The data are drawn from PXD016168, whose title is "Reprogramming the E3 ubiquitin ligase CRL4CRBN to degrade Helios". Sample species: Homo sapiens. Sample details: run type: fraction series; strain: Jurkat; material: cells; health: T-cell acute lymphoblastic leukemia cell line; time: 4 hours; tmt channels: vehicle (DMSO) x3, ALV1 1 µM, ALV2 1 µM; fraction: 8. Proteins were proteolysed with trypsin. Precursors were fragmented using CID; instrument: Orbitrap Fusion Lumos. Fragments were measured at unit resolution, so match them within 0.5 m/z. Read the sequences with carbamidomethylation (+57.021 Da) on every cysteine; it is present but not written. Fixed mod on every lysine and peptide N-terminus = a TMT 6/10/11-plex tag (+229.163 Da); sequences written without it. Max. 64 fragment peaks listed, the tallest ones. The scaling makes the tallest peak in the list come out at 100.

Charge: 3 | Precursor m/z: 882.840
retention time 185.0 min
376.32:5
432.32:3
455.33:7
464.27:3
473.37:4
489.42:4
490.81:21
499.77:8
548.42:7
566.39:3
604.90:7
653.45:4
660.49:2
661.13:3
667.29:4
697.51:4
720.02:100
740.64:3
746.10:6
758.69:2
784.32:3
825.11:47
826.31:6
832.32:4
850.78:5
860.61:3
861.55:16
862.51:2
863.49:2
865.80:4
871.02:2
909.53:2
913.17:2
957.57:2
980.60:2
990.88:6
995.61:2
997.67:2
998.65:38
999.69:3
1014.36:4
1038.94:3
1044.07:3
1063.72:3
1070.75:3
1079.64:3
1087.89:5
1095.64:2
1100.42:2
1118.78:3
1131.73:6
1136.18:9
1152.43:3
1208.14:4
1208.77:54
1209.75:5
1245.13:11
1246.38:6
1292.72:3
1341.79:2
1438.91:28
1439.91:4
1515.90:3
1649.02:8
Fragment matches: y1 +K = 376.32, y2 +L = 489.42, y8 = 1131.73, y8(2+) = 566.39, y10 +PL = 1341.79, y11 +P = 1438.91, y11(2+) = 720.02, y13 +PL = 1649.02, y13(2+) = 825.11, y14(2+) +A = 860.61, b2 +TT = 432.32, b5 +PPA = 697.51, b8 +ETA = 998.65, b9 +P = 1095.64, b10 +L = 1208.77, b10(2+) = 604.90, b11(2+) +P = 653.45, b13 +PL = 1515.90, b19(2+) = 1079.64, b20(2+) +L = 1136.18, b7-H2O = 909.53, b8-H2O = 980.60, b8-H2O(2+) = 490.81, b19-H2O(2+) = 1070.75, b8 iso1 = 999.69, b10 iso1 = 1209.75, y11 iso1 = 1439.91
What it could be: {"TTPPAETAPLPPLPESESLLK": 0.99}
Modified residues: only the fixed ones
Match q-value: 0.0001
Protein match: Zinc finger protein 142 (ZNF142, P52746)
Location: 785-805
Organism: Homo sapiens
Measured neutral mass: 2645.498 Da
Order not fixed by the main ion series: T1-T2, P3-A5, E6-T7, P12-L13, P14-L19